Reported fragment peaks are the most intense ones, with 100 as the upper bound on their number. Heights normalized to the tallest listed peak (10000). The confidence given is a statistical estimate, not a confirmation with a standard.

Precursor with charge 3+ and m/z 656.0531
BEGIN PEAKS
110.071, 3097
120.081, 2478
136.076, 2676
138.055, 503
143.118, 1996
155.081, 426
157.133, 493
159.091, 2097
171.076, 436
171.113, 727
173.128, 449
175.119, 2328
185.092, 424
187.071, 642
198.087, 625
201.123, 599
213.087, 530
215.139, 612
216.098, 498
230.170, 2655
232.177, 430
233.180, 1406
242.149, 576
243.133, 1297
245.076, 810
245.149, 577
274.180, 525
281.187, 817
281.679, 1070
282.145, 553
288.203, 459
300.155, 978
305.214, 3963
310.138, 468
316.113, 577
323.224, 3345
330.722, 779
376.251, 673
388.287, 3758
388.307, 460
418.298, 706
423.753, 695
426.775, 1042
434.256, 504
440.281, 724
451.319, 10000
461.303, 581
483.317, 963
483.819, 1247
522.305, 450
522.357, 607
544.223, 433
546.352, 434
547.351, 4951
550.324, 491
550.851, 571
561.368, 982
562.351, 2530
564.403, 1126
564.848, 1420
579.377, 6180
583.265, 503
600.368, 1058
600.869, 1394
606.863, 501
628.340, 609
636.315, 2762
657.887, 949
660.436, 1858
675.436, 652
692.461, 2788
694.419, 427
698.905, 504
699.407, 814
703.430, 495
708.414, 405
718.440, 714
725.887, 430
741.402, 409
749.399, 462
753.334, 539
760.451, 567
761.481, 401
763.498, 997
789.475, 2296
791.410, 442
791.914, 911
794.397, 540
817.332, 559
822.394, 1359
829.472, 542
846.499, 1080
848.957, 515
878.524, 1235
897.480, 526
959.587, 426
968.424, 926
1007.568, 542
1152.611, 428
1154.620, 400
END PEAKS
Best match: NK(tmtpro)LEGLEDALQK(tmtpro) - confident
Mods: a TMTpro tag on K2 and a TMTpro tag on K12
Molecular formula: C74[13C]14H150N18[15N]4O27
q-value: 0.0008
Measured neutral mass: 1965.137 Da
Residues the ladder does not order: N1-K2
Fragment ions:
451.319,y1
579.377,y2
547.351,b2
305.214,tag ion
692.461,y3
562.351,y2-NH3
789.475,b4
660.436,b3
878.524,y5
846.499,b5
281.679,y2-NH3^2
763.498,y4
561.368,y2-H2O
300.155,internal-LEG
330.722,b3^2
423.753,b5^2
675.436,y3-NH3
316.113,internal-EDA
282.145,internal-LEG-H2O
829.472,b5-NH3
1007.568,y6
274.180,b2^2
959.587,b6
761.481,a4

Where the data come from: Sample from Homo sapiens. enzyme=trypsin. These are HCD spectra acquired on Orbitrap Exploris 480.